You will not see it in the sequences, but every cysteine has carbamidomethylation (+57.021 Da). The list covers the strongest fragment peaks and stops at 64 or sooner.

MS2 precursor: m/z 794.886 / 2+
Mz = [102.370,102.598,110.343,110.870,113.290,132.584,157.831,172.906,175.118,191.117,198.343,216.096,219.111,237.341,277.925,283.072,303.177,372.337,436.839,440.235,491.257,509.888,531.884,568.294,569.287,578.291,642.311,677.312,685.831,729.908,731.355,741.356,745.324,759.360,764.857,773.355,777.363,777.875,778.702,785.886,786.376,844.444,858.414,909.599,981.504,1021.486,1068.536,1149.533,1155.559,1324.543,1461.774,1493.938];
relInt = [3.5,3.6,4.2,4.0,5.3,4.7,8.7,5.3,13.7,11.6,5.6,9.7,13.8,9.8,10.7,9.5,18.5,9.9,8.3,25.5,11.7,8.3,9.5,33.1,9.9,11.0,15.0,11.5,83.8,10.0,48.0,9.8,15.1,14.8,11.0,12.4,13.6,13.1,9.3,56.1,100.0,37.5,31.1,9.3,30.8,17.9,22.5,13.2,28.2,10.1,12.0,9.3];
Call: AFSQSSHLYQHQR (0.99)
Chemical formula: C69H101N23O21
Theoretical neutral mass: 1587.7542 Da
Bonds covered: 12 of 12
Fragment matches: y1 175.118 | a2 191.117 | internal SQ 216.096 | b2 219.111 | y2 303.177 | y3 440.235 | y7++ 491.257 | y4 568.294 | y9-H2O++ 569.287 | y9++ 578.291 | y10++ 642.311 | y11-NH3++ 677.312 | y11++ 685.831 | y5 731.355 | b7 745.324 | y12++ 759.360 | precursor-H2O++ 785.886 | precursor-NH3++ 786.376 | y6 844.444 | b8 858.414 | y7 981.504 | b9 1021.486 | y8 1068.536 | b10 1149.533 | y9 1155.559

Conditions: Conditions of this sample: run type: standard. Ions fragmented via HCD. Material: synthetic peptides.